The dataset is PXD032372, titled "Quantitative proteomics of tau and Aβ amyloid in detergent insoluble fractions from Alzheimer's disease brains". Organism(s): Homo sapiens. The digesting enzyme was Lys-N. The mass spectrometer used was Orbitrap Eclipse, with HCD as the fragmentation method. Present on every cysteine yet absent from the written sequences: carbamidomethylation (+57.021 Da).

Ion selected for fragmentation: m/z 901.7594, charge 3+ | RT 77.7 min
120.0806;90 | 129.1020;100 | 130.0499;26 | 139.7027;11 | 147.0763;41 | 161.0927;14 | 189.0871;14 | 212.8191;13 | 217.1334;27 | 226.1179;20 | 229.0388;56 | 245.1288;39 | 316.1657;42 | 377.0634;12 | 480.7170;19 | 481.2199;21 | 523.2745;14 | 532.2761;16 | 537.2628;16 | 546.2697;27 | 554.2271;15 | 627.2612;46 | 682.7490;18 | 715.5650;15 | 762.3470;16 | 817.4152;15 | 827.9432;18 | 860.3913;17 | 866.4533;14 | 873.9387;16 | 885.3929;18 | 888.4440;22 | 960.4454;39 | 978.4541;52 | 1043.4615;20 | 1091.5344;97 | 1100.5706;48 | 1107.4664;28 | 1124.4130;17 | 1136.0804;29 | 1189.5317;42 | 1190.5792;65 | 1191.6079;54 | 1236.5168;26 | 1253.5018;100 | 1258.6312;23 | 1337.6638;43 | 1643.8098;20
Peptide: KAQGFTEDTIVFLPQTDKCM[+15.9949]TEQ - low
Precursor neutral mass: 2702.256 Da
Identified fragments:
1253.5018,y10
1091.5344,b10
120.0806,F immonium
978.4541,b9
627.2612,y10++
1337.6638,b12
147.0763,y1
960.4454,b9-H2O
546.2697,b10++
130.0499,y1-NH3
481.2199,b9-NH3++
226.1179,int. PQ
480.7170,b9-H2O++
860.3913,b8-NH3
537.2628,b10-H2O++